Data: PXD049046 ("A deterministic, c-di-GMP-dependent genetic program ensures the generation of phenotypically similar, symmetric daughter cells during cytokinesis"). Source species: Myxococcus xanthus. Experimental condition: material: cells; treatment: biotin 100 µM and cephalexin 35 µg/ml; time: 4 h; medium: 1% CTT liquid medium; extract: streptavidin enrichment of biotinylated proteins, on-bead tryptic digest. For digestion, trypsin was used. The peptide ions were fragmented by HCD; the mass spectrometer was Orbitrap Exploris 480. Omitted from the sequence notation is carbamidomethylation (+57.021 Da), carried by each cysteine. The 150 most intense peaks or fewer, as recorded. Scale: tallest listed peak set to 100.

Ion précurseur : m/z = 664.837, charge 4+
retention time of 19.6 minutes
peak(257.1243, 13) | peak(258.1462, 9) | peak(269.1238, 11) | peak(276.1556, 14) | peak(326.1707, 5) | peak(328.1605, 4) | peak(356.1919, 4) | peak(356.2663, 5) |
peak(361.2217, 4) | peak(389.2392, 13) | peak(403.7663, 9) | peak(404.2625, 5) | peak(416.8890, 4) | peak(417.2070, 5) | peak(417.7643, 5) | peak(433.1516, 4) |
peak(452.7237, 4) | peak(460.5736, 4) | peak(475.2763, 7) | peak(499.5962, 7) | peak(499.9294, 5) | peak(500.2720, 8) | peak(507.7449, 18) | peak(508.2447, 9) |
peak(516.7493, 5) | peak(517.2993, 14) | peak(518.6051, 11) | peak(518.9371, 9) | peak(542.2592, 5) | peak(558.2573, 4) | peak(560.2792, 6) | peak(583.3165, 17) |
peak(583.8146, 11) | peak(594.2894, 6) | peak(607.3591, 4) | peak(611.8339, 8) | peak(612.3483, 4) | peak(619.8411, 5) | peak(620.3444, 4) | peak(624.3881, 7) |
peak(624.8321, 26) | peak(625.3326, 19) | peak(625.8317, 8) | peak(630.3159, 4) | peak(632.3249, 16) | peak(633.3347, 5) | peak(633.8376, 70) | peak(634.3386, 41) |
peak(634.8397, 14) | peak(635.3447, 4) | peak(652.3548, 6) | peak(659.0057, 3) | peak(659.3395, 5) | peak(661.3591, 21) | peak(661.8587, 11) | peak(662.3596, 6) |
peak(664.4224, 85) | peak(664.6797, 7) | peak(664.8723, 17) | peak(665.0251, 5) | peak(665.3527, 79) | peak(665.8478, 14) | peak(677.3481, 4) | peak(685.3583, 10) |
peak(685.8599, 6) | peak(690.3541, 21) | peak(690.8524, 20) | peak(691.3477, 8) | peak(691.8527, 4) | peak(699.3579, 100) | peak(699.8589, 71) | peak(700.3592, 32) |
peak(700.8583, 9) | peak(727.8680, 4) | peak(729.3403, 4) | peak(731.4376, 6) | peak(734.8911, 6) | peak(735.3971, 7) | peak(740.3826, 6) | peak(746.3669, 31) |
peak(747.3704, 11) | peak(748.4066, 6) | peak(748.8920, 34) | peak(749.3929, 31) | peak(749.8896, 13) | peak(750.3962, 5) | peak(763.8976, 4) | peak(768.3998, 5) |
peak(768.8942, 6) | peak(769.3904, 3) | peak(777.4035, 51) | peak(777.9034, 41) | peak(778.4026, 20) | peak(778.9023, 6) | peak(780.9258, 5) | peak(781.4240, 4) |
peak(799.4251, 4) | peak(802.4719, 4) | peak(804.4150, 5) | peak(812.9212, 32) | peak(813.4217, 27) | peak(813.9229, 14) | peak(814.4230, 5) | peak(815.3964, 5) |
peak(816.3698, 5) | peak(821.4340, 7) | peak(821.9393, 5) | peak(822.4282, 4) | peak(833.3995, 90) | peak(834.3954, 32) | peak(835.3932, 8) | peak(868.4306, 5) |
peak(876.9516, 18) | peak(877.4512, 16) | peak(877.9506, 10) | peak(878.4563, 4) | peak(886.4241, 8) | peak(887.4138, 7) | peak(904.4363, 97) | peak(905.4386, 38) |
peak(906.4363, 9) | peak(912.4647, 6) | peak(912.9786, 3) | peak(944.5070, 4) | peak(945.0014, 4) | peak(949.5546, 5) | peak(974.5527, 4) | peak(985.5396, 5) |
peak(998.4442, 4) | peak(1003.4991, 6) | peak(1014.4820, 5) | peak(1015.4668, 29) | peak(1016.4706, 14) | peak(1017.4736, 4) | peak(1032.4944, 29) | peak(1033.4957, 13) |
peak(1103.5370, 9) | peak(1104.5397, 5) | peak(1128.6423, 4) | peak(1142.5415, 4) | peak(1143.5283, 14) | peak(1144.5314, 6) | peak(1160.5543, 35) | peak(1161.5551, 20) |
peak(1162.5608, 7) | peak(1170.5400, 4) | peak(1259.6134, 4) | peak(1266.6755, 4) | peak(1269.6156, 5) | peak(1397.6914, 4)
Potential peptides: {"KVKPGNPLDTDTMVGAQASNDQLEK": "secure, 99%"}
Modified residues: none; Theoretical neutral mass: 2655.3174 Da; Explained intensity: 78%; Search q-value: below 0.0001; Protein match: Aldehyde dehydrogenase (BHS09_25285, A0AAE6G2X8); Species: Myxococcus xanthus; Precursor neutral mass: 2655.319 Da; Order taken from the database: K1-K3, P4-N6, T10-D11, E24-K25
Labelled peaks: b13++ (699.36); y8+ (904.44); y7+ (833.40); b13++ iso1 (699.86); b12++ (633.84); b15++ (777.40); b15++ iso1 (777.90); b12++ iso1 (634.34); y8+ iso1 (905.44); y11+ (1160.55); b14++ (748.89); y7+ iso1 (834.40); b16++ (812.92); b13++ iso2 (700.36); b14++ iso1 (749.39); y6+ (746.37); y9-NH3+ (1015.47); y9+ (1032.49); b16++ iso1 (813.42); b12-H2O++ (624.83); b13-H2O++ (690.35); b13-H2O++ iso1 (690.85); b15++ iso2 (778.40); y11+ iso1 (1161.56); b12-H2O++ iso1 (625.33); b17++ (876.95); y9-H2O++ (507.74); b11++ (583.32); y5+ (632.32); b17++ iso1 (877.45); y9-NH3+ iso1 (1016.47); b12++ iso2 (634.84); y11-NH3+ (1143.53); b16++ iso2 (813.92); y2+ (276.16); y4+ (517.30); GAQ internal (257.12); b14++ iso2 (749.89); y3+ (389.24); y9+ iso1 (1033.50); b11++ iso1 (583.81); b15+++ (518.61); PGN internal (269.12); y6+ iso1 (747.37); b17++ iso2 (877.95); y8+ iso2 (906.44); y10+ (1103.54); y2-H2O+ (258.15); b15+++ iso1 (518.94); y9-H2O++ iso1 (508.24); b13++ iso3 (700.86); b13-H2O++ iso2 (691.35); y8-H2O+ (886.42); b12-H2O++ iso2 (625.83); y7+ iso2 (835.39); y4-NH3+ (500.27); y8-NH3+ (887.41); b6+ (624.39); b14+++ (499.60); y11+ iso2 (1162.56); b9++ (475.28); y11-NH3+ iso1 (1144.53); b15-NH3++ (768.89); b15++ iso3 (778.90); PGNPLD internal (594.29); b18++ (912.46); b14-NH3++ (740.38); PLD internal (326.17); y7++ (417.21); b8++ (417.76); b15-H2O++ (768.40); y9-H2O+ (1014.48); b14+++ iso1 (499.93); b14++ iso3 (750.40); y10+ iso1 (1104.54); y7-NH3+ (816.37); b16++ iso3 (814.42); b3+ (356.27); b9+ (949.55); b16-NH3++ (804.42); y9++ (516.75); b17-NH3++ (868.43); y7-H2O+ (815.40); b12++ iso3 (635.34); y11-H2O+ (1142.54); b6-NH3+ (607.36); y12+ (1259.61); y12++ (630.32); b7++ (361.22); y6-NH3+ (729.34); VGAQ internal (356.19); b17++ iso3 (878.46); y8++ (452.72); b12+ (1266.68); b13-H2O++ iso3 (691.85); GAQA internal (328.16); y9-NH3+ iso2 (1017.47); b15-NH3++ iso1 (769.39)